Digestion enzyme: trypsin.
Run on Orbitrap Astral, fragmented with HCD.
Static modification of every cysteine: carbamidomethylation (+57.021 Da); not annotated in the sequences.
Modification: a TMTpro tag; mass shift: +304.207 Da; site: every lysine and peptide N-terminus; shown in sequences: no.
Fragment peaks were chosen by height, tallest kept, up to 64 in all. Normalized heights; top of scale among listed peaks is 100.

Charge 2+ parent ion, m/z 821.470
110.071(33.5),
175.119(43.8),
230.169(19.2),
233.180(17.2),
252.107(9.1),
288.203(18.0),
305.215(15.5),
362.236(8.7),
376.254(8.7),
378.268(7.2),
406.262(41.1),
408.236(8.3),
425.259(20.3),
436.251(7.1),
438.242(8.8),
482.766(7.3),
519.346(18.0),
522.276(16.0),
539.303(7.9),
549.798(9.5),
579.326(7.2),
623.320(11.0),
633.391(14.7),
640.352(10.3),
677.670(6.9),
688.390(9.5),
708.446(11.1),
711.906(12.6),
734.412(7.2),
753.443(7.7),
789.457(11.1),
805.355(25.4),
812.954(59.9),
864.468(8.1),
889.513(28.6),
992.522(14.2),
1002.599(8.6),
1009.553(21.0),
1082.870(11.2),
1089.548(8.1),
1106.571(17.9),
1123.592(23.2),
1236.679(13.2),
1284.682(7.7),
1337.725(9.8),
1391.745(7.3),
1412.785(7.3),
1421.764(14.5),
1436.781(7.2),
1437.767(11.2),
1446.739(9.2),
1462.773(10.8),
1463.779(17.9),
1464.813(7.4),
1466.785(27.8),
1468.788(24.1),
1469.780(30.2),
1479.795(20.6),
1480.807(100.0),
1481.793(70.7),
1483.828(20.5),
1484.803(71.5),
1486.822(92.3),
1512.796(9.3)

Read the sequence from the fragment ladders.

Neutral mass 1640.925 Da (precursor m/z 821.470, 2+).

y-ion ladder, read starting at the C-terminus, from H2O plus a proton (19.018):
y1 175.119: +156.101 = R
y2 288.203: +113.084 = L/I
y3 425.259: +137.056 = H
y4 539.303: +114.044 = N
y5 640.352: +101.049 = T
y6 753.443: +113.091 = L/I
y8 1009.553: +256.110 = possibly Q + Q
y9 1123.592: +114.039 = N
y10 1236.679: +113.087 = L/I
The gap from the last y ion to the whole peptide (MH+) is 405.25, which corresponds to T with the terminal +304.21

b ladder from the N-terminus, baseline proton = 1.007:
b1 406.262: +405.255 = T with the terminal +304.21
b2 519.346: +113.084 = L/I
b3 633.391: +114.045 = N
b5 889.513: +256.122 = possibly Q + Q
b6 1002.599: +113.086 = L/I

Putting the steps together: TLN(256.122 Da)LTNHLR. This is not a full sequence. Any L could be I.

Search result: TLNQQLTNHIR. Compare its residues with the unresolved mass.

256.122 Da is QQ, whose residues add up to 256.117.
Total: 1640.928 Da calculated, 1640.925 Da from the precursor.

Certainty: confident
Assigned peaks: 110.07: immonium H, 175.12: y1, 288.20: y2, 305.22: intact tag, 378.27: a1, 406.26: b1, 408.24: y3-NH3, 425.26: y3, 519.35: b2, 522.28: y4-NH3, 539.30: y4, 623.32: y5-NH3, 633.39: b3, 640.35: y5, 734.41: b10^2, 753.44: y6, 812.95: prec-NH3^2, 864.47: y7-NH3, 889.51: b5, 992.52: y8-NH3, 1002.60: b6, 1009.55: y8, 1106.57: y9-NH3, 1123.59: y9, 1236.68: y10, 1337.73: b9-NH3